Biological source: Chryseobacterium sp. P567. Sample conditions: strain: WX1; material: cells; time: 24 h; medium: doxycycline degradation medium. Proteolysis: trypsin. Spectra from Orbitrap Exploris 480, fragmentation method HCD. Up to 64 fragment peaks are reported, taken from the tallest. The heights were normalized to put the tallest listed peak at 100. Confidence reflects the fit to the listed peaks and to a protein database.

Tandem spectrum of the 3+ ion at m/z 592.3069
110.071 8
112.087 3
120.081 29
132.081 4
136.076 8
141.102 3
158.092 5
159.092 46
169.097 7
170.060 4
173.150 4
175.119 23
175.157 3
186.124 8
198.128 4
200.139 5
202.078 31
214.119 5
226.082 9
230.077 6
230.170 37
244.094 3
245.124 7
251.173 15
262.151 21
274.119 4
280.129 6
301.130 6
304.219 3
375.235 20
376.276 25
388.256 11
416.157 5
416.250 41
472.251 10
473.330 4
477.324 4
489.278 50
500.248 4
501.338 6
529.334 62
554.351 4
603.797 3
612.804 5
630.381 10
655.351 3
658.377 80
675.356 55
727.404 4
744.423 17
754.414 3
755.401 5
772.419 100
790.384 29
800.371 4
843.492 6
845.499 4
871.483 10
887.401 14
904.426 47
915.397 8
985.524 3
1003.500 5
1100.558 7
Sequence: (tmt)-WLENVNDWNLSR
Assignment confidence: 0.70
Could also be: (tmt)-WIENVNDWNLSR (prob. 0.30)
Observed mass: 1773.899 Da
Peak identities for the leading candidate:
110.071 8 none
112.087 3 R-NH3 immonium
120.081 29 none
132.081 4 none
136.076 8 none
141.102 3 none
158.092 5 y1-NH3
159.092 46 W immonium
169.097 7 none
170.060 4 none
173.150 4 none
175.119 23 y1
175.157 3 none
186.124 8 internal NV-CO
198.128 4 none
200.139 5 none
202.078 31 none
214.119 5 internal NV
226.082 9 internal EN-H2O
230.077 6 internal ND
230.170 37 intact tag
244.094 3 internal EN
245.124 7 y2-NH3
251.173 15 none
262.151 21 y2
274.119 4 none
280.129 6 none
301.130 6 internal WN
304.219 3 none
375.235 20 y3
376.276 25 none
388.256 11 a1
416.157 5 internal NDW
416.250 41 b1
472.251 10 y4-NH3
473.330 4 none
477.324 4 none
489.278 50 y4
500.248 4 none
501.338 6 a2
529.334 62 b2
554.351 4 none
603.797 3 none
612.804 5 none
630.381 10 a3
655.351 3 none
658.377 80 b3
675.356 55 y5
727.404 4 none
744.423 17 a4
754.414 3 b4-H2O
755.401 5 none
772.419 100 b4
790.384 29 y6
800.371 4 none
843.492 6 a5
845.499 4 none
871.483 10 b5
887.401 14 y7-NH3
904.426 47 y7
915.397 8 none
985.524 3 b6
1003.500 5 y8
1100.558 7 b7